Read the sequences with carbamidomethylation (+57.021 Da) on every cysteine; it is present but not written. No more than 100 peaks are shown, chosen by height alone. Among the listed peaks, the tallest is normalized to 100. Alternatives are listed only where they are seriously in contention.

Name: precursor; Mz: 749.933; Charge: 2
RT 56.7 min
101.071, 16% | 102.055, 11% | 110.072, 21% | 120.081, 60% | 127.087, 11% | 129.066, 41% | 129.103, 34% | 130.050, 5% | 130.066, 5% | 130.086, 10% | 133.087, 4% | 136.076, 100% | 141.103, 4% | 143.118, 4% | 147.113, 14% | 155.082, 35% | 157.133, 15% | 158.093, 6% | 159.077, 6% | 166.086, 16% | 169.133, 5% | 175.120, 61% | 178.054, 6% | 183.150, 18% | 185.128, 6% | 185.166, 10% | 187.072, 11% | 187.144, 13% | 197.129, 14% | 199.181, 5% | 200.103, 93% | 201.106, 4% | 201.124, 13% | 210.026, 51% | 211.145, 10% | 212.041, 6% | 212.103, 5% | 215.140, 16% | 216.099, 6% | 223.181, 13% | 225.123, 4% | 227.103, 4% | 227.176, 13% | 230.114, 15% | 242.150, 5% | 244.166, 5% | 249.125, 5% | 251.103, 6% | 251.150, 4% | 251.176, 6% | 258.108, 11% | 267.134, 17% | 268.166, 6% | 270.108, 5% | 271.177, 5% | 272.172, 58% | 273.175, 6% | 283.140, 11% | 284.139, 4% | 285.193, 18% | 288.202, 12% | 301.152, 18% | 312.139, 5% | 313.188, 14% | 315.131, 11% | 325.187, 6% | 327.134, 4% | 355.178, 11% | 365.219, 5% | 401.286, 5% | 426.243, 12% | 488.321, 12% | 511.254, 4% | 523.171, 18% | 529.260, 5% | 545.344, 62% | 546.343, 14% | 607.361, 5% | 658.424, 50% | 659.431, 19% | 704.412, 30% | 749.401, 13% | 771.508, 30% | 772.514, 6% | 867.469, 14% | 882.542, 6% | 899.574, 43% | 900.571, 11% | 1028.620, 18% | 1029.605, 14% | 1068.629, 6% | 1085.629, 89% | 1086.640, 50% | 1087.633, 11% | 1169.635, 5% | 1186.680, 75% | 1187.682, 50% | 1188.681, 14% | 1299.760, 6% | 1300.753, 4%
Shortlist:
- GAALTGEQLLGSLLR | 99%
Modified residues: none
Elemental formula: C65H115N19O21
Intensity explained: 48%
Bond coverage: 13 of 14
Organism: Homo sapiens
Neutral mass: 1497.851 Da
Stretches of unproven order: G1-A2
Marked peaks:
ion	m/z
a2	101.071
imm. E	102.055
b2	129.066
y1-NH3	158.093
y1	175.120
b3	200.103
b3 M+1	201.106
y2-NH3	271.177
a4	285.193
y2	288.202
b4	313.188
GEQ internal	315.131
y3	401.286
y4	488.321
y5	545.344
y5 M+1	546.343
y6	658.424
y6 M+1	659.431
y7	771.508
y7 M+1	772.514
y8-NH3	882.542
y8	899.574
y8 M+1	900.571
y9	1028.620
y10	1085.629
y10 M+1	1086.640
y11-NH3	1169.635
y11	1186.680
y11 M+1	1187.682
y11 M+2	1188.681
y12	1299.760
y12 M+1	1300.753

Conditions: Species sampled: Homo sapiens. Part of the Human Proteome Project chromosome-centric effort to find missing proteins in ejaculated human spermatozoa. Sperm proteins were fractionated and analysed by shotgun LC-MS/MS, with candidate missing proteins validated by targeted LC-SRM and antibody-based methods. Conditions of this sample: material: ejaculated spermatozoa. Fragmentation used: HCD.